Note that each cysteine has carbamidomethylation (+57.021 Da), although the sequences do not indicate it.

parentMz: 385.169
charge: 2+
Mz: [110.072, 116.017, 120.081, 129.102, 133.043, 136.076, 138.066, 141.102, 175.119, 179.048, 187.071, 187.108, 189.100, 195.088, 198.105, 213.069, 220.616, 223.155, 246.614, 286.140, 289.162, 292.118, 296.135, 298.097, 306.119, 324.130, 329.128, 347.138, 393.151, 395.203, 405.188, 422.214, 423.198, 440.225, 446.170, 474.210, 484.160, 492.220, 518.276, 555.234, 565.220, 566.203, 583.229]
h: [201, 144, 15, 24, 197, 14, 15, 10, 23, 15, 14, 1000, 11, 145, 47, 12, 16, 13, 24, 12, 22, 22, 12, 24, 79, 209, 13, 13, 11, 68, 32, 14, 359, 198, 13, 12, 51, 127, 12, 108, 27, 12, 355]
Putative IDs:
- HGEVCPA: 0.85
- none of these: 0.15
Monoisotopic mass: 768.3225 Da; Backbone bonds with an ion: 4 of 6; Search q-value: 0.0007; Peptide ends: one end was not made by the enzyme; Order not shown by the fragments: H1-G2, P6-A7
Peak identities:
immonium H	110.072
immonium C(cam)	133.043
internal GE	187.071
y2	187.108
b2	195.088
internal GEV	286.140
b5++	292.118
a3	296.135
b3-H2O	306.119
b3	324.130
y3-H2O	329.128
y3	347.138
a4	395.203
b4-H2O	405.188
b4	423.198
internal GEVC	446.170
a5	555.234
b5-H2O	565.220
b5	583.229

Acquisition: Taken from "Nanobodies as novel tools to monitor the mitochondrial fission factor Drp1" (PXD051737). The origin of the sample is Homo sapiens. Sample conditions: strain: U2OS; material: cell lysate pull-down (bound fraction); extract: nanotrap immunoprecipitation. Proteolysis: trypsin. Mass spectrometer: Q Exactive HF. These are deconvoluted peaks, so an ion of higher charge, the precursor included, can appear at its 1+ m/z.